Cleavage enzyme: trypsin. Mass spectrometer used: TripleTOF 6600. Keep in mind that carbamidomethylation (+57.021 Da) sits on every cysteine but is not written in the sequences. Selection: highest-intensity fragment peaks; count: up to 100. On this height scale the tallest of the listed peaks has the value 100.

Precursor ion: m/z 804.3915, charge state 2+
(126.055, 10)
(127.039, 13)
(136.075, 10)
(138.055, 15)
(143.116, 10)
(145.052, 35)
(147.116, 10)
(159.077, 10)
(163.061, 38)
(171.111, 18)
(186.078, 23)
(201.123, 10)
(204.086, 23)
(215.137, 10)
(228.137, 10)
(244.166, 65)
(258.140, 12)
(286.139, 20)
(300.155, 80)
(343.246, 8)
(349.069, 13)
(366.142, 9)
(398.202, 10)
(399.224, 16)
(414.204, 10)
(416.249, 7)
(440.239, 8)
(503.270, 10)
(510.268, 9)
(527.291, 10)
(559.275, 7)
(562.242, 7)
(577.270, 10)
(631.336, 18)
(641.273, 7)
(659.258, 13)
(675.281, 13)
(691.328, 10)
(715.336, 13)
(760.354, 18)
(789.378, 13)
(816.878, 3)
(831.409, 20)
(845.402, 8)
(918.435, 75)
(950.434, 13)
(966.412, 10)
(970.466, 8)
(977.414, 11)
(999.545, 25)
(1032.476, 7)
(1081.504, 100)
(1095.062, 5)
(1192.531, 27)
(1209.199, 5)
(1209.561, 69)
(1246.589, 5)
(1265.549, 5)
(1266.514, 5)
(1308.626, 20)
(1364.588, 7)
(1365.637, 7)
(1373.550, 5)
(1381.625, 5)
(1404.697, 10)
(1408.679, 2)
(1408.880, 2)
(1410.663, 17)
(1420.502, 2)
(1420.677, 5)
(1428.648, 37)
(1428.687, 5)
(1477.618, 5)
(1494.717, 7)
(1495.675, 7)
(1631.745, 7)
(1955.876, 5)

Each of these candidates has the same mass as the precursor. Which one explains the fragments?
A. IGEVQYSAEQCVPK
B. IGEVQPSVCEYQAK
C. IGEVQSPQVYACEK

A, sequence IGEVQYSAEQCVPK.

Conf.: firm, 99%
Ion assignments: y2 at 244.166 | y4 at 503.270 | y6 at 760.354 | y7 at 831.409 | y8 at 918.435 | y9 at 1081.504 | y10 at 1209.561 | y11 at 1308.626 | y13 at 1494.717 | b2 at 171.111 | b3 at 300.155 | b4 at 399.224 | b5 at 527.291 | b11 at 1265.549 | y10-NH3 at 1192.531 | a2 at 143.116 | SA internal at 159.077 | GEV internal at 286.139 | imm(Y) at 136.075